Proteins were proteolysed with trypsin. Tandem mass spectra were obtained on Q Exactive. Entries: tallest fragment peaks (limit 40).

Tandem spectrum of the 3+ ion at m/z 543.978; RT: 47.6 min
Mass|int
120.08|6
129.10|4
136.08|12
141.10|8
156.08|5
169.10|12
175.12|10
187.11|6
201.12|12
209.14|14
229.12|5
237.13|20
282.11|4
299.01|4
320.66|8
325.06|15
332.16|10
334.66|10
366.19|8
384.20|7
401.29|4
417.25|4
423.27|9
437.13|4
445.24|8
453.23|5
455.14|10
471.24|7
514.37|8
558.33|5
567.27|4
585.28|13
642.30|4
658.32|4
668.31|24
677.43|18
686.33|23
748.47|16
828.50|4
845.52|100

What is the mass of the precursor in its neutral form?
1628.912 Da, the result of (m/z minus 1.00728) times 3.

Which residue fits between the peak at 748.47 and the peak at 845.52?
Subtraction gives 97.05, which matches the residue mass of proline (P) (97.05).

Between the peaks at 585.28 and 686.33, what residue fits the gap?
With a residue mass of 101.05, threonine (T) matches the gap of 101.05.

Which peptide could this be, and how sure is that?
HVFSNTVPAYLLIR, 0.99

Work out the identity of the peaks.
120.08  imm F
136.08  imm Y
141.10  int PA-CO
169.10  int PA
175.12  y1
201.12  int TV
209.14  a2
237.13  b2
332.16  int PAY
334.66  b6-H2O²⁺
366.19  b3-H2O
384.20  b3
401.29  y3
423.27  y7²⁺
445.24  int PAYL
453.23  b4-H2O
471.24  b4
514.37  y4
558.33  int PAYLL
567.27  b5-H2O
585.28  b5
668.31  b6-H2O
677.43  y5
686.33  b6
748.47  y6
828.50  y7-NH3
845.52  y7

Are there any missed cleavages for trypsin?
No missed sites.

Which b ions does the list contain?
b2, b3, b4, b5 and b6.

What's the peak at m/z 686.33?
Assignment for m/z 686.33: b6, i.e. the first 6 residues (HVFSNT), charge 1+.